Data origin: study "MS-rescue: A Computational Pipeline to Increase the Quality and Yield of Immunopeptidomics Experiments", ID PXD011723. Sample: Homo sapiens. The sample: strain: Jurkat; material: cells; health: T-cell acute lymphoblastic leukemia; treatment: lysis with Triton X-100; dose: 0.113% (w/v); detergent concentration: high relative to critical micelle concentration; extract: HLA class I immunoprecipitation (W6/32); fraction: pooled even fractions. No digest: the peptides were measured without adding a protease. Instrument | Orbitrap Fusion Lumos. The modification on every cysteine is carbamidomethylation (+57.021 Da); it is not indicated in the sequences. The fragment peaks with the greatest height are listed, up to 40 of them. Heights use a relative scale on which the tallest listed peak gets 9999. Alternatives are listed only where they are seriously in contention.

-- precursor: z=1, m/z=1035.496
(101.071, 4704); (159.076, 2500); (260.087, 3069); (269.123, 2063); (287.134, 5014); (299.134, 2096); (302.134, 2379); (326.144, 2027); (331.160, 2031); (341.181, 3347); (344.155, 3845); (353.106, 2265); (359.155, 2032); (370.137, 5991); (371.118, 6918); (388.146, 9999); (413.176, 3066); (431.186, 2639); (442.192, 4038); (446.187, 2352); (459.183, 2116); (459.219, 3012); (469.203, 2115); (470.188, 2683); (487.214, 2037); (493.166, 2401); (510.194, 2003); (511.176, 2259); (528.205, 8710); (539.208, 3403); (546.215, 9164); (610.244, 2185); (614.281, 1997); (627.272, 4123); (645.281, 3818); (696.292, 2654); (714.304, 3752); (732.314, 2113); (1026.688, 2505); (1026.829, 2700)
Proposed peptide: SAQGSDVSLTA
Match probability: 99%
Modifications: none | Elemental formula: C41H70N12O19 | Theoretical neutral mass: 1034.4880 Da | Order not shown by the fragments: S1-A2, L9-A11
Fragment annotation:
(101.071, 4704) immonium Q; (159.076, 2500) b2; (260.087, 3069) GSD internal; (269.123, 2063) ?; (287.134, 5014) b3; (299.134, 2096) ?; (302.134, 2379) SDV internal; (326.144, 2027) ?; (331.160, 2031) ?; (341.181, 3347) ?; (344.155, 3845) b4; (353.106, 2265) ?; (359.155, 2032) GSDV internal; (370.137, 5991) ?; (371.118, 6918) ?; (388.146, 9999) QGSD internal; (413.176, 3066) b5-H2O; (431.186, 2639) b5; (442.192, 4038) ?; (446.187, 2352) ?; (459.183, 2116) ?; (459.219, 3012) ?; (469.203, 2115) ?; (470.188, 2683) ?; (487.214, 2037) ?; (493.166, 2401) ?; (510.194, 2003) ?; (511.176, 2259) ?; (528.205, 8710) b6-H2O; (539.208, 3403) ?; (546.215, 9164) b6; (610.244, 2185) ?; (614.281, 1997) ?; (627.272, 4123) b7-H2O; (645.281, 3818) b7; (696.292, 2654) ?; (714.304, 3752) b8-H2O; (732.314, 2113) b8; (1026.688, 2505) ?; (1026.829, 2700) ?